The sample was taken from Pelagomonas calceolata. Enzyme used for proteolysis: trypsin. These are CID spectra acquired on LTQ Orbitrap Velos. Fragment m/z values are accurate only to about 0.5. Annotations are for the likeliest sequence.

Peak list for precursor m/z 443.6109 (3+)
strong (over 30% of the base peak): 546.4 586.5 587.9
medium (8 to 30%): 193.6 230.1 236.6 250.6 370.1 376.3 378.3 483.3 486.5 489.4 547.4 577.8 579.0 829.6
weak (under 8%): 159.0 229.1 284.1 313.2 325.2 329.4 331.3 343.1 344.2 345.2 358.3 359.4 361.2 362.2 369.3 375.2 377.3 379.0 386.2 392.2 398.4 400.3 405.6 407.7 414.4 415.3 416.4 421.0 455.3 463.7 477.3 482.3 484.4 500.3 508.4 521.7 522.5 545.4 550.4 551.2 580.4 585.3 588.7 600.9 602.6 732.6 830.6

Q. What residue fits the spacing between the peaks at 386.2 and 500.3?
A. Measured gap 114.1 versus residue mass 114.0: a match to asparagine (N).

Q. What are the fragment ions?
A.
y(1) +K(tmt): 376.3
y(2) +L: 489.4
y(3) +G: 546.4
y(4) +W: 732.6
y(5) +P: 829.6
b(1) +(tmt)-R: 386.2
b(1)++: 193.6
b(2) +N: 500.3
b(2)++: 250.6
b(2)-NH3: 483.3
imm W: 159.0
y(1) iso1: 377.3
b(2)-NH3 iso1: 484.4
y(3) iso1: 547.4
y(5) iso1: 830.6

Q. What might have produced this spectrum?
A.
  (tmt)-RNPWGLK(tmt) [99%]

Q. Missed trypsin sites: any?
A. Missed cleavage count: 1; located after R1.

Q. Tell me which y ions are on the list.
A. y1, y2, y3, y4 and y5.

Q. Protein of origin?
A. Cytochrome c oxidase subunit 1 (cox1, A0A7U0QG68), residues 497 to 503.

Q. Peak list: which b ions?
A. b1 and b2.